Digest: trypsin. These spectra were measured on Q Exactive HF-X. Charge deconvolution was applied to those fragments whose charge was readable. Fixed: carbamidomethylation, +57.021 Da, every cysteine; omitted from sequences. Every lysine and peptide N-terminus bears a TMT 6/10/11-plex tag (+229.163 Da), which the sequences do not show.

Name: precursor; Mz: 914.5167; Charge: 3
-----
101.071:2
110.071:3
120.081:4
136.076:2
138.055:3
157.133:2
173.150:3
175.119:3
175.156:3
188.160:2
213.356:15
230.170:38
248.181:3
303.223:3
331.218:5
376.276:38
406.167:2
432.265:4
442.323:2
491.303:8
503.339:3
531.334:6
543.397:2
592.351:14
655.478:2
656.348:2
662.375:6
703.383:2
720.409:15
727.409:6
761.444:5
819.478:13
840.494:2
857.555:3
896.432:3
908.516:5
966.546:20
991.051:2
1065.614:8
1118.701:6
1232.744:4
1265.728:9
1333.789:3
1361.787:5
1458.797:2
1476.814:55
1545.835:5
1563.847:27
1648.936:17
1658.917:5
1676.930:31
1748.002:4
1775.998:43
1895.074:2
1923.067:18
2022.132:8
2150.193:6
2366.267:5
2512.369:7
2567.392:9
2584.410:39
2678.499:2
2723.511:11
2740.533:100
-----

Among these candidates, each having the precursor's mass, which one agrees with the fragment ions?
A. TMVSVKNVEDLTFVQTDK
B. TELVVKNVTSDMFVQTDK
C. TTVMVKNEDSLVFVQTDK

Option C. Count of matched b and y ions: 12 for A, 12 for B and 25 for C.

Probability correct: 99%
Fragment matches: b_9 (1476.814) | b_12 (1775.998) | y_1 (376.276) | intact tag (230.170) | b_11 (1676.930) | b_10 (1563.847) | y_6 (966.546) | b_13 (1923.067) | a_11 (1648.936) | y_4 (720.409) | y_3 (592.351) | y_5 (819.478) | y_9 (1265.728) | y_2 (491.303) | b_14 (2022.132) | y_7 (1065.614) | b_4 (662.375) | b_15 (2150.193) | b_6 (1118.701) | b_3 (531.334) | parent-H2O^3+ (908.516) | b_11-H2O (1658.917) | b_8 (1361.787) | b_1 (331.218) | b_5 (761.444) | b_17 (2366.267) | b_10-H2O (1545.835) | a_12 (1748.002) | b_2 (432.265) | b_7 (1232.744) | immonium F (120.081) | a_8 (1333.789) | a_1 (303.223) | a_3 (503.339) | a_13 (1895.074) | y_4-NH3 (703.383) | immonium Q (101.071) | y_13^2+ (991.051) | b_9-H2O (1458.797)